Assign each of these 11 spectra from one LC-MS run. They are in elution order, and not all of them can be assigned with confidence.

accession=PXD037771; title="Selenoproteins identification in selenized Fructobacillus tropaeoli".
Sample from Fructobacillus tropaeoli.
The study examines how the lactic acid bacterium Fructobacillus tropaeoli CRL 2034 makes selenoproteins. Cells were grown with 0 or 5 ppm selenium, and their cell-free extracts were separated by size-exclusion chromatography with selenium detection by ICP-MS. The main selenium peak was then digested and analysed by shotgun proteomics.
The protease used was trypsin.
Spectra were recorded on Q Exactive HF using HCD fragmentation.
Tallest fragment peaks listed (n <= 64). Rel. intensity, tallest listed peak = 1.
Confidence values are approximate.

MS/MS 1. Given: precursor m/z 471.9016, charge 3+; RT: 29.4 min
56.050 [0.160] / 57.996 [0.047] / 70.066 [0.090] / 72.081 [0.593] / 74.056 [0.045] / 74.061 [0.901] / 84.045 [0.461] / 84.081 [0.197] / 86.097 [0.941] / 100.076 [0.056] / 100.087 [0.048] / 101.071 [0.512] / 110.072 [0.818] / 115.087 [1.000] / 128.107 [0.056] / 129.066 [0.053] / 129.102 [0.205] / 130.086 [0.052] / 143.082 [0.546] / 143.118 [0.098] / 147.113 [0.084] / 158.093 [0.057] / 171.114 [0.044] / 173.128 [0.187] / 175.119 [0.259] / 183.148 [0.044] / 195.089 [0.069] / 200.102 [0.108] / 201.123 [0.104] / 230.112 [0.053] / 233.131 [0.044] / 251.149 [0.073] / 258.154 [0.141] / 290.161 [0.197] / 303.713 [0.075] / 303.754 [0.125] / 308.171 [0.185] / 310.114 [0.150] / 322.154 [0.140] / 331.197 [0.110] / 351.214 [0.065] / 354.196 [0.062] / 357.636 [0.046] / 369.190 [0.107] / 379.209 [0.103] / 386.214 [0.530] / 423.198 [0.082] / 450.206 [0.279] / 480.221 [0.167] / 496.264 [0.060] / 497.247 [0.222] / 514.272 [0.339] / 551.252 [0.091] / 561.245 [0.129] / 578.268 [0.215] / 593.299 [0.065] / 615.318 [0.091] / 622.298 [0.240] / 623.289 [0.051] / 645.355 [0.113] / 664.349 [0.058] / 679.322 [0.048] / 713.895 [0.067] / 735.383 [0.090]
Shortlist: {"AAGLHGDLTQQM[Oxidation]R": 0.99}
Bonds covered: 9 of 12
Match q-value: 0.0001
Measured neutral mass: 1412.683 Da
Peak annotations: 115.087 -> a2, 86.097 -> imm. L/I, 74.061 -> imm. T, 110.072 -> imm. H, 143.082 -> b2, 386.214 -> y3-CH4SO, 101.071 -> imm. Q, 84.045 -> imm. Q-NH3, 514.272 -> y4-CH4SO, 450.206 -> y3, 175.119 -> y1, 622.298 -> b7, 578.268 -> y4, 308.171 -> int GLH, 310.114 -> int HGD, 258.154 -> y2-CH4SO, 322.154 -> y2, 561.245 -> y4-NH3, 200.102 -> b3, 379.209 -> int AGLH, 551.252 -> y9++, 615.318 -> y5-CH4SO, 735.383 -> b8, 423.198 -> int LHGD, 158.093 -> y1-NH3, 679.322 -> y5

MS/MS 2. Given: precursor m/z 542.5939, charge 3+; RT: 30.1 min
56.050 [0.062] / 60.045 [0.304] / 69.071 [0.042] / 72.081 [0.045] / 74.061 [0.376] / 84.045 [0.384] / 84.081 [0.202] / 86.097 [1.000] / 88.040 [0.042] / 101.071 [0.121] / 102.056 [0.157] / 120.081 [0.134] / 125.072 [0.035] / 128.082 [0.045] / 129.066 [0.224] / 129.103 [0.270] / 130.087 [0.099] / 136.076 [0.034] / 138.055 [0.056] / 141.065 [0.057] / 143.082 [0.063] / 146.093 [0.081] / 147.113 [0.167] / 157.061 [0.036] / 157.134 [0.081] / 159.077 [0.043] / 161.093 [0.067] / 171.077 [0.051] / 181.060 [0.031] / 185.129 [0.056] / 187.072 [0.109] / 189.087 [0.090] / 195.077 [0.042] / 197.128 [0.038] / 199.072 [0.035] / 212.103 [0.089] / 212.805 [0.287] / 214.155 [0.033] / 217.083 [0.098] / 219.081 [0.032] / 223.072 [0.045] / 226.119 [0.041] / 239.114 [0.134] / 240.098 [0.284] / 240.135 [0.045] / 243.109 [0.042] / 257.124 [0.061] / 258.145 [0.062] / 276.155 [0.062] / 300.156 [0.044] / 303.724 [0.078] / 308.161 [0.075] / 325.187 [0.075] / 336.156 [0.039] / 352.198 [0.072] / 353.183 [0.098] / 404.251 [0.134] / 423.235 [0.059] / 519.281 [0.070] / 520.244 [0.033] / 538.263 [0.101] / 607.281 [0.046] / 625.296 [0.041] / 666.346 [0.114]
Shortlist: {"QQIADSTSEFDKEK": 0.90}
Bonds covered: 6 of 13
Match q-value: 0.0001
Measured neutral mass: 1624.760 Da
Peak annotations: 86.097 -> imm. L/I, 84.045 -> imm. E-H2O, 74.061 -> y1++, 60.045 -> imm. S, 240.098 -> b2-NH3, 129.103 -> y1-H2O, 84.081 -> imm. K-NH3, 147.113 -> y1, 102.056 -> imm. E, 120.081 -> imm. F, 239.114 -> b2-H2O, 404.251 -> y3, 101.071 -> a1, 666.346 -> y5, 187.072 -> int AD, 538.263 -> b5-H2O, 130.087 -> y1-NH3, 353.183 -> b3-NH3, 217.083 -> int SE, 189.087 -> int ST, 157.134 -> int IA-CO, 352.198 -> b3-H2O, 519.281 -> y4, 161.093 -> int ST-CO, 276.155 -> y2, 258.145 -> y2-H2O, 257.124 -> b2, 423.235 -> b4-H2O, 185.129 -> int IA, 171.077 -> int ST-H2O, 300.156 -> int IAD, 159.077 -> int AD-CO, 88.040 -> imm. D, 625.296 -> b6-H2O, 199.072 -> int SE-H2O, 520.244 -> int EFDK

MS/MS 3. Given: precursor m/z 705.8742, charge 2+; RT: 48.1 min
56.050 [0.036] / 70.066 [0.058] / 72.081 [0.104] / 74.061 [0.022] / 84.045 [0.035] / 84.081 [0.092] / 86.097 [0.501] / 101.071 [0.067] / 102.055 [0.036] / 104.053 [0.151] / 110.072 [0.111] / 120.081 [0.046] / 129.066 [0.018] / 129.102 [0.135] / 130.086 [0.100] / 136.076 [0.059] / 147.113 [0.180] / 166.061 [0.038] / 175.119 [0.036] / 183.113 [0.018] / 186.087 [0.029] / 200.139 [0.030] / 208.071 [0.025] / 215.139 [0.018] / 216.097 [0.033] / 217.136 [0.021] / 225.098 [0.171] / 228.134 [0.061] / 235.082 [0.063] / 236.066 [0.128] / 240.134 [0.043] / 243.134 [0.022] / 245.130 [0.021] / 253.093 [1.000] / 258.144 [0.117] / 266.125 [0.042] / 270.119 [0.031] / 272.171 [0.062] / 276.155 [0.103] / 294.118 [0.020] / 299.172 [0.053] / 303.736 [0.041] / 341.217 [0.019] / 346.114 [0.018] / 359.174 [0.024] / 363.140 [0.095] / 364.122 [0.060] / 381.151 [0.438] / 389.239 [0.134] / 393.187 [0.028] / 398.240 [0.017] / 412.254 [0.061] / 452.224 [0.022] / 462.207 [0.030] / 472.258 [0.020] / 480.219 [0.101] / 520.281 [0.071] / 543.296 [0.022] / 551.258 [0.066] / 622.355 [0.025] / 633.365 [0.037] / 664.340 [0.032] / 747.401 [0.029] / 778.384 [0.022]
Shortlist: {"DHQVAINLMLEK": 0.99}
Bonds covered: 10 of 11
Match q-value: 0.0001
Measured neutral mass: 1409.734 Da
Peak annotations: 253.093 -> b2, 86.097 -> imm. L/I, 381.151 -> b3, 147.113 -> y1, 225.098 -> a2, 104.053 -> imm. M, 129.102 -> y1-H2O, 389.239 -> y3, 258.144 -> y2-H2O, 110.072 -> imm. H, 72.081 -> imm. V, 276.155 -> y2, 480.219 -> b4, 130.086 -> y1-NH3, 363.140 -> b3-H2O, 84.081 -> imm. K-NH3, 520.281 -> y4, 101.071 -> imm. Q, 551.258 -> b5, 235.082 -> b2-H2O, 228.134 -> int QV, 412.254 -> int QVAI, 364.122 -> b3-NH3, 299.172 -> int QVA, 266.125 -> int HQ, 633.365 -> y5, 102.055 -> imm. E, 84.045 -> imm. E-H2O, 664.340 -> b6, 462.207 -> b4-H2O, 200.139 -> int QV-CO, 747.401 -> y6, 359.174 -> int NLM, 243.134 -> int LE, 778.384 -> b7, 452.224 -> a4, 217.136 -> int LM-CO, 245.130 -> int LM, 472.258 -> int INLM, 341.217 -> int INL, 215.139 -> int LE-CO, 398.240 -> int VAIN

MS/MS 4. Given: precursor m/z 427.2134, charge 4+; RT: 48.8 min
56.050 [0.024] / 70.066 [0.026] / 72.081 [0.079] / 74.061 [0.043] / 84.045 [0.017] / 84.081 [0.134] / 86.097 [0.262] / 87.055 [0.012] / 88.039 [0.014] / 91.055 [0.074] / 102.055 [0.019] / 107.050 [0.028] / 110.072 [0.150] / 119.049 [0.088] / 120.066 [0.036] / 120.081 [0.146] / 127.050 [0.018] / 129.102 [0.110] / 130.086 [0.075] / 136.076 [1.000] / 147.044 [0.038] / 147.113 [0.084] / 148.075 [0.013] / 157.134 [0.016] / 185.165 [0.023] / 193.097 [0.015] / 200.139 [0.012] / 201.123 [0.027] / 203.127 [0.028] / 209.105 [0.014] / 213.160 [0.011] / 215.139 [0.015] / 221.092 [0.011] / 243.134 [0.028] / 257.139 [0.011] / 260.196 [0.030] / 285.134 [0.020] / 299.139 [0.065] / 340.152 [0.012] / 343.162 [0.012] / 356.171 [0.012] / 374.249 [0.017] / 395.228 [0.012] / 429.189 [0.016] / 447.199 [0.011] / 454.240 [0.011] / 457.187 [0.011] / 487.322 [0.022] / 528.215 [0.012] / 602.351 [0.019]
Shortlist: {"YYGDFHALHDINLK": 0.90}
Bonds covered: 4 of 13
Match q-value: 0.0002
Measured neutral mass: 1704.824 Da
Peak annotations: 136.076 -> imm. Y, 86.097 -> imm. L/I, 110.072 -> imm. H, 120.081 -> imm. F, 84.081 -> imm. K-NH3, 129.102 -> y1-H2O, 147.113 -> y1, 130.086 -> y1-NH3, 299.139 -> a2, 74.061 -> y1++, 260.196 -> y2, 487.322 -> y4, 285.134 -> int FH, 602.351 -> y5, 193.097 -> int YG-CO, 88.039 -> imm. D, 209.105 -> int HA, 356.171 -> int FHA, 87.055 -> imm. N, 343.162 -> int DIN, 221.092 -> int YG, 257.139 -> int FH-CO

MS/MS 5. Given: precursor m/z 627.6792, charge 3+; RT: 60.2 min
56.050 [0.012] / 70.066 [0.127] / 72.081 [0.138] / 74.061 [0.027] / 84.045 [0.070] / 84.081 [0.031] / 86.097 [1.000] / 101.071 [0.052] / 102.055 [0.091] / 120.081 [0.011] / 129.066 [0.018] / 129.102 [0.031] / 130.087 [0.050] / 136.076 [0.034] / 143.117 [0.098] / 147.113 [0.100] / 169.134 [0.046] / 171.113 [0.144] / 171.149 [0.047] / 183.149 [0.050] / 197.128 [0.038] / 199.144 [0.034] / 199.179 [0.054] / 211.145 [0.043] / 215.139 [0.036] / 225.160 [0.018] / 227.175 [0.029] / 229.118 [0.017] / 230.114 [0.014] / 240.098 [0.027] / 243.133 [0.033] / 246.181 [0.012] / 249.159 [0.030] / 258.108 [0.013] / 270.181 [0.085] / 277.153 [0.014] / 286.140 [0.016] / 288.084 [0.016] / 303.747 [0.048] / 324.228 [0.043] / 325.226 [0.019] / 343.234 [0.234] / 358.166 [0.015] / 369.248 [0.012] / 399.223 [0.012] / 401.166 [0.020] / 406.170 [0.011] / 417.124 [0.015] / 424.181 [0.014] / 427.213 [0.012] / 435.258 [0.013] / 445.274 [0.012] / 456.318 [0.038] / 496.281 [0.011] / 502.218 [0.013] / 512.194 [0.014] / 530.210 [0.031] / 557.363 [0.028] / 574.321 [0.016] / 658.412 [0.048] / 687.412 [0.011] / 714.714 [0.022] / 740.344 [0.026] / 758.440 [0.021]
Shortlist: {"LGDDEPILLEQTTLPVK": 0.99}
Bonds covered: 11 of 16
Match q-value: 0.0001
Measured neutral mass: 1880.016 Da
Peak annotations: 86.097 -> imm. L/I, 343.234 -> y3, 171.113 -> b2, 72.081 -> imm. V, 70.066 -> imm. P, 147.113 -> y1, 143.117 -> a2, 102.055 -> imm. E, 270.181 -> y5-H2O++, 84.045 -> imm. E-H2O, 199.179 -> int IL-CO, 101.071 -> imm. Q, 183.149 -> int PI-CO, 130.087 -> y1-NH3, 658.412 -> y6, 169.134 -> int PV-CO, 211.145 -> int PI, 324.228 -> int PIL, 197.128 -> int PV, 456.318 -> y4, 215.139 -> int TL, 243.133 -> int LE, 129.102 -> y1-H2O, 84.081 -> imm. K-NH3, 530.210 -> b5, 227.175 -> int IL, 557.363 -> y5, 74.061 -> y1++, 240.098 -> int EQ-H2O, 740.344 -> b7, 401.166 -> b4, 286.140 -> b3, 288.084 -> int GDD, 417.124 -> int GDDE, 230.114 -> int QT, 512.194 -> b5-H2O, 258.108 -> int EQ, 246.181 -> y2

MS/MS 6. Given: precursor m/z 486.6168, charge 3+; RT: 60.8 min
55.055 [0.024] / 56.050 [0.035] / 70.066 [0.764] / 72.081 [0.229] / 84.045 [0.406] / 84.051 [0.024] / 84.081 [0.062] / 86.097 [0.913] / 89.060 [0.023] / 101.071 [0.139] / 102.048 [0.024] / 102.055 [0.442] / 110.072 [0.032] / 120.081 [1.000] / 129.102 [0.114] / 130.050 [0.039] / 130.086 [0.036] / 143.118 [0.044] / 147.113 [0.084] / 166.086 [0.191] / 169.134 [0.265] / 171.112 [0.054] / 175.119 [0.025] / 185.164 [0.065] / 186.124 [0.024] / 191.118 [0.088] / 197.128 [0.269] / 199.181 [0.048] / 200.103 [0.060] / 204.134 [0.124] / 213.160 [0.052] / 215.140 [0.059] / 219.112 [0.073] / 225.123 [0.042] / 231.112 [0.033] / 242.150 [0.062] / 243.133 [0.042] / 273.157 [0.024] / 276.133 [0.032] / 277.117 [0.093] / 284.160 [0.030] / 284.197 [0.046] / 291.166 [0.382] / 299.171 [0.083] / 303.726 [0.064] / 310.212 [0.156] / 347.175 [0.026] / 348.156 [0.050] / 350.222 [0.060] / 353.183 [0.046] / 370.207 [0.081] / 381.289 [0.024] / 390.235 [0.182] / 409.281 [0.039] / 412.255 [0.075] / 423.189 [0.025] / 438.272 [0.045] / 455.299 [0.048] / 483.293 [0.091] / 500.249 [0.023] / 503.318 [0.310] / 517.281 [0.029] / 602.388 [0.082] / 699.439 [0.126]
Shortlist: {"LGIQAFEPVLVSGK": 0.99}
Bonds covered: 11 of 13
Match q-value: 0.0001
Measured neutral mass: 1456.829 Da
Peak annotations: 120.081 -> imm. F, 86.097 -> imm. L/I, 70.066 -> imm. P, 102.055 -> imm. E, 84.045 -> imm. E-H2O, 291.166 -> y3, 503.318 -> y5, 197.128 -> int PV, 169.134 -> int PV-CO, 72.081 -> imm. V, 390.235 -> y4, 310.212 -> int PVL, 101.071 -> imm. Q, 699.439 -> y7, 204.134 -> y2, 129.102 -> y1-H2O, 277.117 -> int FE, 483.293 -> b5, 191.118 -> int AF-CO, 147.113 -> y1, 299.171 -> int GIQ, 602.388 -> y6, 370.207 -> int GIQA, 412.255 -> b4, 219.112 -> int AF, 185.164 -> int VL-CO, 84.081 -> imm. K-NH3, 242.150 -> int IQ, 350.222 -> y7++, 200.103 -> int QA, 171.112 -> b2, 213.160 -> int VL, 348.156 -> int AFE, 455.299 -> a5, 284.197 -> b3, 143.118 -> a2, 409.281 -> int PVLV, 130.086 -> y1-NH3, 273.157 -> y3-H2O, 186.124 -> y2-H2O

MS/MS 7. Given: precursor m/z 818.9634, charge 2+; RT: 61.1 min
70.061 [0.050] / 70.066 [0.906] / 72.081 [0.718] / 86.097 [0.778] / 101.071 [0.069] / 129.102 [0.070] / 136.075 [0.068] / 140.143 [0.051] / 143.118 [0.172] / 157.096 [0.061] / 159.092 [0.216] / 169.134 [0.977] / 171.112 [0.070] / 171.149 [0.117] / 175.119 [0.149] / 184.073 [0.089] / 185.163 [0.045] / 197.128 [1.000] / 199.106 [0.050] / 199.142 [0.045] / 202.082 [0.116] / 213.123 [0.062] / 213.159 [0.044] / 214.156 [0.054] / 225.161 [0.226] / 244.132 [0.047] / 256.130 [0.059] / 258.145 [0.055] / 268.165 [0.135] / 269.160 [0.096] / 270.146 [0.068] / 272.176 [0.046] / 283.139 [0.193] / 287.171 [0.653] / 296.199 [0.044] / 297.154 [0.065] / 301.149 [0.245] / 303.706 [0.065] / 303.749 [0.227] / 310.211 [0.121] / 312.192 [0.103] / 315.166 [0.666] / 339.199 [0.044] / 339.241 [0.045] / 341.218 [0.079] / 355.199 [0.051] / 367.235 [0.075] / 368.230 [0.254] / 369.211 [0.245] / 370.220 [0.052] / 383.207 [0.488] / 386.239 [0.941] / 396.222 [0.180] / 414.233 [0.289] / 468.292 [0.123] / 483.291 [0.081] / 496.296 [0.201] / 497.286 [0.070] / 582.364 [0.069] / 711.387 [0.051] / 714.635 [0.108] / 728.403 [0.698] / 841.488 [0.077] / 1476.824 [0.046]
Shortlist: {"VGSGLPVWLPNGATIR": 0.90}
Bonds covered: 7 of 15
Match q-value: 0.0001
Measured neutral mass: 1635.912 Da
Peak annotations: 386.239 -> a5, 70.066 -> imm. P, 86.097 -> imm. L/I, 72.081 -> imm. V, 728.403 -> y7, 315.166 -> int GSGL, 383.207 -> int PVW, 414.233 -> b5, 301.149 -> b4, 159.092 -> imm. W, 283.139 -> b4-H2O, 396.222 -> b5-H2O, 175.119 -> y1, 268.165 -> int GLP, 310.211 -> int LPV, 202.082 -> int GSG, 184.073 -> int GSG-H2O, 841.488 -> y8, 367.235 -> int GLPV, 129.102 -> a2, 157.096 -> b2, 258.145 -> int SGL, 355.199 -> int SGLP, 244.132 -> b3

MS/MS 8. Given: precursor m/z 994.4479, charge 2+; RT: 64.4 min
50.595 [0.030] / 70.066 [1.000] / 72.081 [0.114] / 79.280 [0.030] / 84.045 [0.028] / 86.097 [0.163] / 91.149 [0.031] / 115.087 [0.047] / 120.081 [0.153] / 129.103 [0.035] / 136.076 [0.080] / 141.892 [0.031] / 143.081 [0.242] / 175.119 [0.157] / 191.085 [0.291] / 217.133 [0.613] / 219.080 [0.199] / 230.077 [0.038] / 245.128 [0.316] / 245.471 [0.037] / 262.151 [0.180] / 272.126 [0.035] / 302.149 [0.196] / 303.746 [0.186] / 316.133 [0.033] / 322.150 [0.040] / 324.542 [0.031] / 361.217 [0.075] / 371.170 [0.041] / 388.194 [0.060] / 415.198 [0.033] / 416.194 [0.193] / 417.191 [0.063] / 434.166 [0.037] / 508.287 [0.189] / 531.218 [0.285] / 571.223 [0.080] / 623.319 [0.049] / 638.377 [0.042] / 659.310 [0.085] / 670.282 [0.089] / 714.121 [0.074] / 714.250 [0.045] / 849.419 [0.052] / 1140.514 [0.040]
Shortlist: {"SMPFGNDGVFSPEDFVSR": 0.90}
Bonds covered: 8 of 17
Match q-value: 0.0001
Measured neutral mass: 1986.881 Da
Peak annotations: 70.066 -> imm. P, 245.128 -> y2-NH3, 191.085 -> a2, 531.218 -> int PFGND, 219.080 -> b2, 302.149 -> int PFG, 416.194 -> int PFGN, 508.287 -> y4, 262.151 -> y2, 175.119 -> y1, 120.081 -> imm. F, 72.081 -> imm. V, 361.217 -> y3, 849.419 -> y7, 623.319 -> y5, 230.077 -> int ND, 434.166 -> int FGND, 272.126 -> int DGV, 316.133 -> b3, 84.045 -> imm. E-H2O

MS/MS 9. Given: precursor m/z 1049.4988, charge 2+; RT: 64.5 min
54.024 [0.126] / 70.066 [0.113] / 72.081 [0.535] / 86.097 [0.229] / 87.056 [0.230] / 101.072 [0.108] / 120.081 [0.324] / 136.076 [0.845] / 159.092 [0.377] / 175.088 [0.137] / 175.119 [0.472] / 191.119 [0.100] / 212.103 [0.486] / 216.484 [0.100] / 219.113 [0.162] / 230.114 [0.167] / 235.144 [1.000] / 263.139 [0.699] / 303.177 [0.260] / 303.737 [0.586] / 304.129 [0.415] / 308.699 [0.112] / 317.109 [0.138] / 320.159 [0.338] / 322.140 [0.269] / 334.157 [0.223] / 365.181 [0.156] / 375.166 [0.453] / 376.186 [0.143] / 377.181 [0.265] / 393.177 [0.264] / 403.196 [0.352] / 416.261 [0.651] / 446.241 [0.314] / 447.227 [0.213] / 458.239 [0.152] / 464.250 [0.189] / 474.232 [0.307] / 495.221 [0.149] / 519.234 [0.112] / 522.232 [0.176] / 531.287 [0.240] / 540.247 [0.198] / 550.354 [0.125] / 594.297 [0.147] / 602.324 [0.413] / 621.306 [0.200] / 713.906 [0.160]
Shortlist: {"VYGTAFWNAEDLEADLQR": 0.90}
Bonds covered: 7 of 17
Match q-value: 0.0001
Measured neutral mass: 2096.983 Da
Peak annotations: 235.144 -> a2, 136.076 -> imm. Y, 263.139 -> b2, 416.261 -> y3, 72.081 -> imm. V, 212.103 -> int GTA-H2O, 175.119 -> y1, 304.129 -> int YGT-H2O, 602.324 -> y5, 159.092 -> imm. W, 403.196 -> b4-H2O, 320.159 -> b3, 120.081 -> imm. F, 474.232 -> b5-H2O, 322.140 -> int YGT, 377.181 -> int GTAF, 393.177 -> int YGTA, 303.177 -> y2, 531.287 -> y4, 87.056 -> imm. N, 86.097 -> imm. L/I, 621.306 -> b6-H2O, 230.114 -> int GTA, 219.113 -> int AF, 519.234 -> int AFWN, 101.072 -> imm. Q, 191.119 -> int AF-CO

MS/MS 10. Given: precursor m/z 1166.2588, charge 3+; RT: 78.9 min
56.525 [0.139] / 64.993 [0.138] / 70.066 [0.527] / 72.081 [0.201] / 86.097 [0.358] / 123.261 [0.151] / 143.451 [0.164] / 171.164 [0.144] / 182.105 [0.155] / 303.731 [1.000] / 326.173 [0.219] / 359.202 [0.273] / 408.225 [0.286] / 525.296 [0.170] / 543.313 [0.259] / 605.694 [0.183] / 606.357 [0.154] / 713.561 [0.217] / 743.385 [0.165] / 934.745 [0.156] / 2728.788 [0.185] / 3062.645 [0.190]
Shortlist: {"GTVSVVVPEEDM[Oxidation]PYLPDGTPIDILLSPMGVPSR": 0.60, "another sequence or form": 0.40}
Measured neutral mass: 3495.755 Da
Peak annotations: 70.066 -> imm. P, 86.097 -> imm. L/I, 359.202 -> y3, 543.313 -> b6, 326.173 -> int VPE, 72.081 -> imm. V, 525.296 -> b6-H2O, 743.385 -> y7

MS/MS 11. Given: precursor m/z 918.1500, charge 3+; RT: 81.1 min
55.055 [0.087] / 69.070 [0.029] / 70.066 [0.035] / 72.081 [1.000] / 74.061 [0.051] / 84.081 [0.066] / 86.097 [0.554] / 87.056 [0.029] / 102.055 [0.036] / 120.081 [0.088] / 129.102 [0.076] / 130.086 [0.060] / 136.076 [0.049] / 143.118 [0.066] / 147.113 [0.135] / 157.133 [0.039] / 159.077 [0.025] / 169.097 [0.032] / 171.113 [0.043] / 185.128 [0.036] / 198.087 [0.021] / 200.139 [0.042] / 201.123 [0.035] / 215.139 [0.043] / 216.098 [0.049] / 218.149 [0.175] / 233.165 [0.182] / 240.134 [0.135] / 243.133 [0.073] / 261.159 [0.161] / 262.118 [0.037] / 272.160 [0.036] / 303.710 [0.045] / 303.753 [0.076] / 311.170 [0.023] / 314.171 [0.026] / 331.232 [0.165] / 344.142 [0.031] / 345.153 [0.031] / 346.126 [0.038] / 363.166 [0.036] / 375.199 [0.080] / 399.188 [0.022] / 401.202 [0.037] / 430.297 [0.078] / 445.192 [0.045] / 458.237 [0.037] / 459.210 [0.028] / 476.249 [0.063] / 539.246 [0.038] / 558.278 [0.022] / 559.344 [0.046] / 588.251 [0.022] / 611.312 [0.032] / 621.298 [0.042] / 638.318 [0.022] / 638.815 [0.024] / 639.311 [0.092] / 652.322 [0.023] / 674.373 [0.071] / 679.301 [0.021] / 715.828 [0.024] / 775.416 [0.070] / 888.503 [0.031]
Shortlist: {"IFNTYGPTEATVAVSAIEITDEVLAK": 0.90}
Bonds covered: 12 of 25
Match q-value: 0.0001
Measured neutral mass: 2751.428 Da
Peak annotations: 72.081 -> imm. V, 86.097 -> imm. L/I, 233.165 -> a2, 218.149 -> y2, 331.232 -> y3, 261.159 -> b2, 147.113 -> y1, 639.311 -> b5, 120.081 -> imm. F, 375.199 -> b3, 430.297 -> y4, 129.102 -> y1-H2O, 243.133 -> int IE, 674.373 -> y6, 775.416 -> y7, 143.118 -> int VA-CO, 84.081 -> imm. K-NH3, 476.249 -> b4, 130.086 -> y1-NH3, 74.061 -> y1++, 136.076 -> imm. Y, 216.098 -> int NT, 559.344 -> y5, 445.192 -> int TDEV, 215.139 -> int IT, 171.113 -> int VA, 621.298 -> b5-H2O, 200.139 -> y2-H2O, 157.133 -> int AI-CO, 346.126 -> int TDE, 262.118 -> int FN, 458.237 -> b4-H2O, 401.202 -> int EATV, 363.166 -> int FNT, 102.055 -> imm. E, 272.160 -> int ATV, 185.128 -> int AI, 201.123 -> y2-NH3, 70.066 -> imm. P, 345.153 -> int FNT-H2O, 344.142 -> int DEV, 888.503 -> y8, 87.056 -> imm. N, 459.210 -> int EITD, 314.171 -> int AIE, 159.077 -> int SA, 399.188 -> int PTEA, 198.087 -> int NT-H2O, 679.301 -> b6-NH3